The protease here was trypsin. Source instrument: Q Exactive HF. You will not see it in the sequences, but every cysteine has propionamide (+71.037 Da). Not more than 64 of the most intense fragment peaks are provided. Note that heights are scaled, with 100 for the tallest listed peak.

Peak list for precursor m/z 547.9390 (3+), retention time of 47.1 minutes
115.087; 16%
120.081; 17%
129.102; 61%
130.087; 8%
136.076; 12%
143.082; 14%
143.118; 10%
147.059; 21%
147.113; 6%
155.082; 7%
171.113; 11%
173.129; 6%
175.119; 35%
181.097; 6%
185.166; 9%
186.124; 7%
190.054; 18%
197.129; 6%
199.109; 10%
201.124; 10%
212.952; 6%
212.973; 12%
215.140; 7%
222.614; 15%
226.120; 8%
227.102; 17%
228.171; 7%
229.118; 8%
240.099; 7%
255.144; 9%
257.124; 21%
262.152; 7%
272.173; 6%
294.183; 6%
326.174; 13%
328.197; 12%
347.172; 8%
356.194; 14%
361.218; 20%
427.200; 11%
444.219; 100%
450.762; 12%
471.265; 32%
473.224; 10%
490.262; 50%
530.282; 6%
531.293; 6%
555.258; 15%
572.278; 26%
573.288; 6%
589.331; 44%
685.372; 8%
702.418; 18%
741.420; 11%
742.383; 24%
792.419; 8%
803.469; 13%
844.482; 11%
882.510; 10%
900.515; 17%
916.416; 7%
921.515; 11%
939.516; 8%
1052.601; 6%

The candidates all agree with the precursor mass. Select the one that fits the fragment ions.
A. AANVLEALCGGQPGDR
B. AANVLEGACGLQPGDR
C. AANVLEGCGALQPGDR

Option B, AANVLEGACGLQPGDR.

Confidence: very high, 99%
Peak annotations: {"y4": 444.219, "y1": 175.119, "y5": 572.278, "y7": 742.383, "b3": 257.124, "a2": 115.087, "y5-NH3": 555.258, "y4^2+": 222.614, "b2": 143.082, "b4": 356.194, "a4": 328.197, "y4-NH3": 427.200, "y3": 347.172, "y6": 685.372, "y8": 916.416, "b3-NH3": 240.099}